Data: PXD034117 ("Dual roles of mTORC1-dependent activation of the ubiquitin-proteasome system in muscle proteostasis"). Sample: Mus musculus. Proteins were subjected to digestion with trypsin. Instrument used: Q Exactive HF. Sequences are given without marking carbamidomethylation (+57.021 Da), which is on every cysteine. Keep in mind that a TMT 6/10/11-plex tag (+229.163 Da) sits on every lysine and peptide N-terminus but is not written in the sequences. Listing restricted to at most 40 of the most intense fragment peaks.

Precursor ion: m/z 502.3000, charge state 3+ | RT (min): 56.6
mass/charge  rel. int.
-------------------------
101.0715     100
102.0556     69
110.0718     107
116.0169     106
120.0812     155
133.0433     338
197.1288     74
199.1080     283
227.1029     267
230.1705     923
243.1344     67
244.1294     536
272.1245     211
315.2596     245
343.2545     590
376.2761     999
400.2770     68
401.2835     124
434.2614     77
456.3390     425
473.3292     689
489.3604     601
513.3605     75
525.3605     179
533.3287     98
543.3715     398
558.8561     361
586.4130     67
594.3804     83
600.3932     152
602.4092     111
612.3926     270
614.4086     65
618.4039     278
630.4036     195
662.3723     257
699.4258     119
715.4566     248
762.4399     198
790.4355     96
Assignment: ILSSCPEIK
Conf.: high
Other candidates: nothing close
Modified residues: only the fixed ones; Calculated mass: 1503.8736 Da; Matched intensity: 67%; Protein match: Pyridoxal phosphate homeostasis protein (Plpbp, Q9Z2Y8); Measured neutral mass: 1503.878 Da; Order not shown by the fragments: none
Explained peaks:
y1+	376.2761
intact tag	230.1705
y2+	489.3604
b1+	343.2545
b2+	456.3390
b3+	543.3715
C(cam) immonium	133.0433
int PE-CO	199.1080
y3+	618.4039
b4-H2O+	612.3926
int PE	227.1029
y4+	715.4566
a1+	315.2596
a5+	762.4399
b4+	630.4036
b3-H2O+	525.3605
y3-H2O+	600.3932
a4+	602.4092
b5+	790.4355
E immonium	102.0556
int EI	243.1344